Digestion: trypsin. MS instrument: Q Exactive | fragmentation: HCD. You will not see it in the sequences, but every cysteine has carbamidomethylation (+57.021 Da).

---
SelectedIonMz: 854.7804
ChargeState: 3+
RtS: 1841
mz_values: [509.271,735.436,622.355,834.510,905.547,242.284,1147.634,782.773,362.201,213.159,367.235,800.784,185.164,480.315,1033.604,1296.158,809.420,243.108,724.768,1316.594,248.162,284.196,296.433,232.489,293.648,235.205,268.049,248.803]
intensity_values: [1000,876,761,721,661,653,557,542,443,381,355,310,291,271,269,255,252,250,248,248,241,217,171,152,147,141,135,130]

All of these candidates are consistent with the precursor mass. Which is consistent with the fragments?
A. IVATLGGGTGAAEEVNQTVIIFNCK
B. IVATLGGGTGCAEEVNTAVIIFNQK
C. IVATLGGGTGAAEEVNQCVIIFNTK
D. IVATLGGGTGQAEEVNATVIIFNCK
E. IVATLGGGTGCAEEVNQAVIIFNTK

Select E (IVATLGGGTGCAEEVNQAVIIFNTK). Matches among the b and y ions: 2 for A, 5 for B, 8 for C, 2 for D and 12 for E.

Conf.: 99%
Annotated peaks: 185.164 (a2); 213.159 (b2); 243.108 (internal-NQ); 248.162 (y2); 284.196 (b3); 362.201 (y3); 367.235 (b4-H2O); 480.315 (b5-H2O); 509.271 (y4); 622.355 (y5); 735.436 (y6); 834.510 (y7); 905.547 (y8); 1033.604 (y9); 1147.634 (y10); 1316.594 (b14)